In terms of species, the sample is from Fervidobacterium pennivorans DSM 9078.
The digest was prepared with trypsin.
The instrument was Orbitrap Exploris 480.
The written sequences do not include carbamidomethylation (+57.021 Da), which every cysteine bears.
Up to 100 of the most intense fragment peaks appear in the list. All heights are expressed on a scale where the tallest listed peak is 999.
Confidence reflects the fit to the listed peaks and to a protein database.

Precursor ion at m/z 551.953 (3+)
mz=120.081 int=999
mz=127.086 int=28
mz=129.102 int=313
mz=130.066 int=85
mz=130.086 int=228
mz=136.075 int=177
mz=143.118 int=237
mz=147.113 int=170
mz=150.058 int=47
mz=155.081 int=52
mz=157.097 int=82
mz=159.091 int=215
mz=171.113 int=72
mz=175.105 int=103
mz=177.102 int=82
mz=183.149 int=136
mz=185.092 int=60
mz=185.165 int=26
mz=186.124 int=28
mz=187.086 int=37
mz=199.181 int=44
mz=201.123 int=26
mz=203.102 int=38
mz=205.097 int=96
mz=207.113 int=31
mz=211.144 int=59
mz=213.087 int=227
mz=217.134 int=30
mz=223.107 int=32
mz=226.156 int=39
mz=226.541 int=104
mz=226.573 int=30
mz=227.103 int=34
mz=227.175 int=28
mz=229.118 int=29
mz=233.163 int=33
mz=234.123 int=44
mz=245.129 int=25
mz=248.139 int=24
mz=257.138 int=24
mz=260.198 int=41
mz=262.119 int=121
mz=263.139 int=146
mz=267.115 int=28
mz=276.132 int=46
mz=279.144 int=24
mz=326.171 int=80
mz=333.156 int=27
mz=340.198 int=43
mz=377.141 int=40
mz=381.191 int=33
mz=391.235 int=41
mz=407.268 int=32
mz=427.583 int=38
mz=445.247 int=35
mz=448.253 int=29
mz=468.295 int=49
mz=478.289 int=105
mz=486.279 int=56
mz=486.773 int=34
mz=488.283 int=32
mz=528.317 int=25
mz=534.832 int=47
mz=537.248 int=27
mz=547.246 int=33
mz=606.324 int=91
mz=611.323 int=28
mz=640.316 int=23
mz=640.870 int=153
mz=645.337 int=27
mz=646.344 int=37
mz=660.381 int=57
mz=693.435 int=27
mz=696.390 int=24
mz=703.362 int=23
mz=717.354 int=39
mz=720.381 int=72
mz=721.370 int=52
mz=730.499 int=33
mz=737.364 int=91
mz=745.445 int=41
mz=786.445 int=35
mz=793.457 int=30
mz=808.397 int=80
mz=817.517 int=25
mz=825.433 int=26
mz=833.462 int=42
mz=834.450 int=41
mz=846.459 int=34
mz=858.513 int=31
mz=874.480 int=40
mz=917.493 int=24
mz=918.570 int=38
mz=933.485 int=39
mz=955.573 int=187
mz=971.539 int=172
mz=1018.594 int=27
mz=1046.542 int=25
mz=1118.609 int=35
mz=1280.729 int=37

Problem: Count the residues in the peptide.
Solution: Length: 15 residues.

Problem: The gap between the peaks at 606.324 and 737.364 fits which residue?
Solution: Spacing 131.040 -> methionine (M), residue mass 131.040.

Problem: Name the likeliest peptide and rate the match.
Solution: KSPLYAWAMGTGPFK
Confidence in the match: secure, 99%
Not ruled out: none in contention

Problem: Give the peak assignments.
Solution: 120.081 imm(F) | 129.102 y1-H2O | 130.086 y1-NH3 | 136.075 imm(Y) | 147.113 y1 | 157.097 b3^2 | 159.091 imm(W) | 391.235 y3 | 445.247 int PLYA | 448.253 y4 | 606.324 y6 | 660.381 b6 | 737.364 y7 | 808.397 y8 | 846.459 b7 | 917.493 b8

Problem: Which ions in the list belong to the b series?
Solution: b3, b6, b7 and b8.